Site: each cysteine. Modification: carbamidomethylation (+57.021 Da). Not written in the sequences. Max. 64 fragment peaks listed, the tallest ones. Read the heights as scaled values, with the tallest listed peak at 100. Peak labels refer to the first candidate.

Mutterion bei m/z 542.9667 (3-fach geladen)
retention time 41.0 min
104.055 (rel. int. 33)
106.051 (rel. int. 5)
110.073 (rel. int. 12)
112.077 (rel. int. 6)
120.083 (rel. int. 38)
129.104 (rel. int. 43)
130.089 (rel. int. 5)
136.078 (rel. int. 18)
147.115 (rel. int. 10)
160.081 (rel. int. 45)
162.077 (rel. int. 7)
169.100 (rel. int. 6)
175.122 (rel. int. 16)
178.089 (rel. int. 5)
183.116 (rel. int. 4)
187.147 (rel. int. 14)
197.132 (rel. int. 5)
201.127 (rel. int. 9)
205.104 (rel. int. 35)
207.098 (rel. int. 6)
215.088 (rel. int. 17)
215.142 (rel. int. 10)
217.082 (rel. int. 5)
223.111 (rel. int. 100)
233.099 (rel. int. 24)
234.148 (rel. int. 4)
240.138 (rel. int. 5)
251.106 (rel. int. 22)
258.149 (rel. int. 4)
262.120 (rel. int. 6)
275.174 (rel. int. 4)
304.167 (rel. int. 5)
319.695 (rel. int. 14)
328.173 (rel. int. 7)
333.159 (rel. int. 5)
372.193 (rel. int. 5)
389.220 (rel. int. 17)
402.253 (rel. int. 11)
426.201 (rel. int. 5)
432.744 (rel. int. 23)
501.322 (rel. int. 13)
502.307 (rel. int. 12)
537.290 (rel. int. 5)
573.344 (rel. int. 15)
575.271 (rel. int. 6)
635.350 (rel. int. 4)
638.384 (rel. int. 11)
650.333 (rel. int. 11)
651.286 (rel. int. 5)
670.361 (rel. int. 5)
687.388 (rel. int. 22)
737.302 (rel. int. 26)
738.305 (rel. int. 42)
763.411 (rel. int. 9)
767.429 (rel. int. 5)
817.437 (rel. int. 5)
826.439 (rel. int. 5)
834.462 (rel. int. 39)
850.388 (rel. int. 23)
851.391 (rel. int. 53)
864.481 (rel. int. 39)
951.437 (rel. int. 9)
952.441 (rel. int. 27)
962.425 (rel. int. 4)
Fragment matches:
Imm-H: 110.073
Imm-F: 120.083
y(1): 175.122
b(2)-NH3: 183.116
y(5)²⁺: 319.695
y(3): 402.253
y(7)²⁺: 432.744
y(4): 501.322
parent-NH3³⁺: 537.290
y(5): 638.384
b(7): 763.411
y(6): 767.429
y(7): 864.481
Shortlist:
  KASESFIPEHVLNR: 0.90
PTMs: none
Elemental formula: C72H115N21O22
Calculated monoisotopic mass: 1625.8526 Da
Precursor error: +15.8 ppm
Backbone bonds with an ion: 6 of 13
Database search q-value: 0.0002
Protein: asparagine synthase (glutamine-hydrolyzing) (asnB, A0A1D2LRT6)
Order taken from the database: K1-I7, L12-N13

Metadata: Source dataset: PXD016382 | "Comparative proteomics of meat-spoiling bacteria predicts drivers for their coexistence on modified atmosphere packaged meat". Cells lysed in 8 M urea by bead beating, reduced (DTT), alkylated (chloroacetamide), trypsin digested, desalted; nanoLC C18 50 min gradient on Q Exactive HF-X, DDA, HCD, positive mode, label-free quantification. Recorded for this sample: material: bacterial cells; medium: meat simulation medium; time: exponential growth phase. For digestion, trypsin was used. Spectra were acquired by HCD fragmentation; the instrument was Q Exactive HF-X.